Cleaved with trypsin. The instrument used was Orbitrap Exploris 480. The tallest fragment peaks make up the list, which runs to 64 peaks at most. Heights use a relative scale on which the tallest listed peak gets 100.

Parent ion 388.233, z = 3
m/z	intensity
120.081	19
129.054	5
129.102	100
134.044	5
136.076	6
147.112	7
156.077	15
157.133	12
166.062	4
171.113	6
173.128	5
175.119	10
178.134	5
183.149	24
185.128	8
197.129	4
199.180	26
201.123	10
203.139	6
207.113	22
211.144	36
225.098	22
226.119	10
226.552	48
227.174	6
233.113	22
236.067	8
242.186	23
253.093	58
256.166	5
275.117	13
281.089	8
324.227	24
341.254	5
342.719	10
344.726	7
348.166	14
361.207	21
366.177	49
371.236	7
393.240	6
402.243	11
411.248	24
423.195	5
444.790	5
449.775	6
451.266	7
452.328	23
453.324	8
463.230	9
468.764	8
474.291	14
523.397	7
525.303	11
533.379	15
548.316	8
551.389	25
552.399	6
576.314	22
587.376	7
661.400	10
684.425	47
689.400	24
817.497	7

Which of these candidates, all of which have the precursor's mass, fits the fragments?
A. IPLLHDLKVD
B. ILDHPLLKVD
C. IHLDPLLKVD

Chosen: B (ILDHPLLKVD). How many b and y ions match? 8 for A, 13 for B and 10 for C.

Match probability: 0.99
Fragment matches: 134.044: y1 | 199.180: a2 | 227.174: b2 | 233.113: y2 | 324.227: int PLL | 341.254: int LKV | 342.719: y6 2+ | 361.207: y3 | 366.177: int LDH | 402.243: y7-H2O 2+ | 411.248: y7 2+ | 463.230: int LDHP | 468.764: y8 2+ | 474.291: y4 | 525.303: y9 2+ | 548.316: a5 | 551.389: int PLLKV | 576.314: b5 | 587.376: y5 | 661.400: a6 | 684.425: y6 | 689.400: b6